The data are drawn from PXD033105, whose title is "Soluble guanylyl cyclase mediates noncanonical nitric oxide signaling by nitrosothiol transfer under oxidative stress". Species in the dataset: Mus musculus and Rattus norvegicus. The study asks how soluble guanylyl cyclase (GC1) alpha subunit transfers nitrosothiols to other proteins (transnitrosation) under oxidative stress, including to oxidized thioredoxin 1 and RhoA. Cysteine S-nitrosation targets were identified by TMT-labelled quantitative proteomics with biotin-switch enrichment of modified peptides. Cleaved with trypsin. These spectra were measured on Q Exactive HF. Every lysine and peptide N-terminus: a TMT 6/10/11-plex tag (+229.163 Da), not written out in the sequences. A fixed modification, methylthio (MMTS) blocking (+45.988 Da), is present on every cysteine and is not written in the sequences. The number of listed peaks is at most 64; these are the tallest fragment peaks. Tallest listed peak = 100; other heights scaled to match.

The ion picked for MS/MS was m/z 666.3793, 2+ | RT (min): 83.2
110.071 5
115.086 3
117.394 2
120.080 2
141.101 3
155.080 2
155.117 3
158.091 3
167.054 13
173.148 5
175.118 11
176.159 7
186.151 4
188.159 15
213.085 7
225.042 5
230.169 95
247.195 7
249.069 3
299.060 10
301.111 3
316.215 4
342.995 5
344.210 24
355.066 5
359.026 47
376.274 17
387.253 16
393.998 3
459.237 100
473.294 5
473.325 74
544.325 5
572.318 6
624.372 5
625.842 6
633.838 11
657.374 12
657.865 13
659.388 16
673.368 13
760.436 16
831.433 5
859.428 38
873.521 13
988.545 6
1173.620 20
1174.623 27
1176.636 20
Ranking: {"NDITGEPK": "99%"}
Mods: only the fixed ones | Formula: C52[13C]8H100N12[15N]2O19 | Calculated mass: 1330.7498 Da | Precursor error: -4.3 ppm | Bond coverage: 6 of 7 | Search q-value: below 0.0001 | Taxon: Rattus norvegicus | Order taken from the database: G5-E6
Peak labels: cleaved tag (230.17); a1 (316.22); b1 (344.21); y1 (376.27); b2 (459.24); y2 (473.33); a3 (544.33); b3 (572.32); prec-H2O 2+ (657.37); prec-NH3 2+ (657.87); y4 (659.39); b4 (673.37); y5 (760.44); a6 (831.43); b6 (859.43); y6 (873.52); y7 (988.55)